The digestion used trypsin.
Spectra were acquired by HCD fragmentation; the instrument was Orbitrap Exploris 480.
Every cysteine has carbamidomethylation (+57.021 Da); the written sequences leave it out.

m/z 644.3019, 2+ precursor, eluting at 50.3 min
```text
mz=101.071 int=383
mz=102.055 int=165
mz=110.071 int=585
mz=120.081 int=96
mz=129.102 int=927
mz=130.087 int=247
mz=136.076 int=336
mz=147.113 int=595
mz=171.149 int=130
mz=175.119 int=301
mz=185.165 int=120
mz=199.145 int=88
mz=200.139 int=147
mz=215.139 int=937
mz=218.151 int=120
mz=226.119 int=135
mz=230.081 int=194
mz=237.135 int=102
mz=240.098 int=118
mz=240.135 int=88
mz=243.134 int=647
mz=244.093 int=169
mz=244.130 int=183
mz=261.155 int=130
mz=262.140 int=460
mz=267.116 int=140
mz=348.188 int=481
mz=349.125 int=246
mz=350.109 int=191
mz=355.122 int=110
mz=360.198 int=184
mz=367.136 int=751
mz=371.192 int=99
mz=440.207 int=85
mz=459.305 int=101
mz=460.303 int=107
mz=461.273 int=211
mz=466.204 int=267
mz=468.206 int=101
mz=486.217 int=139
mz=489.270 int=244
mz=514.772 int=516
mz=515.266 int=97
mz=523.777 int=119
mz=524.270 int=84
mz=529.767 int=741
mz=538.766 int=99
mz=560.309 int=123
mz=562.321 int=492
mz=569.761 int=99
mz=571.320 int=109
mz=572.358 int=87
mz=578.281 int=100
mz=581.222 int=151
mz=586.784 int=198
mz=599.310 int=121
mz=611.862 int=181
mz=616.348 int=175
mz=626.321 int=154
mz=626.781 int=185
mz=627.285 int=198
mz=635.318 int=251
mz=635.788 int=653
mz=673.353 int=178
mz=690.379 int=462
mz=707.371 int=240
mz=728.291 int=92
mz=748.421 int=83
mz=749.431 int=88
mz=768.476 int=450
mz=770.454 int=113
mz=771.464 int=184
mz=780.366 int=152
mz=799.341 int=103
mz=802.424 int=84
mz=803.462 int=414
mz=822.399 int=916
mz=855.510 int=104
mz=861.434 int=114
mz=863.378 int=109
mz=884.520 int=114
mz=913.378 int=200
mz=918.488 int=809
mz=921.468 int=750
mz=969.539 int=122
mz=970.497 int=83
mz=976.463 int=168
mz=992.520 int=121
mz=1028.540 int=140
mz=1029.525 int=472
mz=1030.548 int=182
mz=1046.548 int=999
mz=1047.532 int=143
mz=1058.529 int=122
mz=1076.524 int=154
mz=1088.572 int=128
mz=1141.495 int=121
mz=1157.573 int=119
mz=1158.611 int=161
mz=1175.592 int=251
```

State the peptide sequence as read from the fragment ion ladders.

The precursor ion at m/z 644.3019 carries charge 2+, so its neutral mass is 1286.589 Da.

y ladder (C-terminus first), start = water + proton (19.018):
y1 147.113: +128.095 = K
y2 262.140: +115.027 = D
y ion 489.270: +227.130 = possibly A + R, or L/I + N, or Q + V
y ion 560.309: +71.039 = A
y ion 707.371: +147.062 = F
y ion 822.399: +115.028 = D
y ion 921.468: +99.069 = V
y ion 1058.529: +137.061 = H
Going from the last y ion to the whole peptide (MH+): 229.07 = possibly D + N

b series, N-terminal residue first, counted from a proton (1.007):
b2 230.081: +229.074 = possibly D + N
b3 367.136: +137.055 = H
b4 466.204: +99.068 = V
b5 581.222: +115.018 = D
b6 728.291: +147.069 = F
b7 799.341: +71.050 = A
b ion 913.378: +114.037 = a mass that would fit N, or G + G
b ion 1141.495: +228.117 = possibly D + L/I, or E + V
Gap between the last b ion and the whole peptide (MH+, less water): 128.09 = K

Between the cleavages of b 913.378 and y 262.140, by the precursor mass: 113.09 = L/I

These singly charged ions give only part of the sequence: [gap 229.074]HVDFA[gap 114.037]LDK. L is written for L/I.

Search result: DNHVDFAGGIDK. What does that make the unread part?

DN weighs 229.070, for the gap of 229.074.
GG weighs 114.043, for the gap of 114.037.
Peptide mass: 1286.589 Da (calculated).

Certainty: 99%
Identified fragments: 110.071 is imm. H, 120.081 is imm. F, 129.102 is y1-18, 130.087 is y1-17, 147.113 is y1, 230.081 is b2, 244.130 is y2-18, 262.140 is y2, 349.125 is b3-18, 350.109 is b3-17, 367.136 is b3, 466.204 is b4, 489.270 is y5, 529.767 is y10^2+, 560.309 is y6, 578.281 is y11-17^2+, 581.222 is b5, 586.784 is y11^2+, 635.788 is parent-17^2+, 707.371 is y7, 728.291 is b6, 799.341 is b7, 822.399 is y8, 913.378 is b9, 921.468 is y9, 1058.529 is y10, 1141.495 is b11
Another precursor seems to contribute: LEQDLQTLSNK [z=2] - 243.134 is b2, 261.155 is y2, 348.188 is y3, 371.192 is b3, 461.273 is y4, 486.217 is b4, 562.321 is y5, 690.379 is y6, 803.462 is y7, 918.488 is y8, 1046.548 is y9, 1175.592 is y10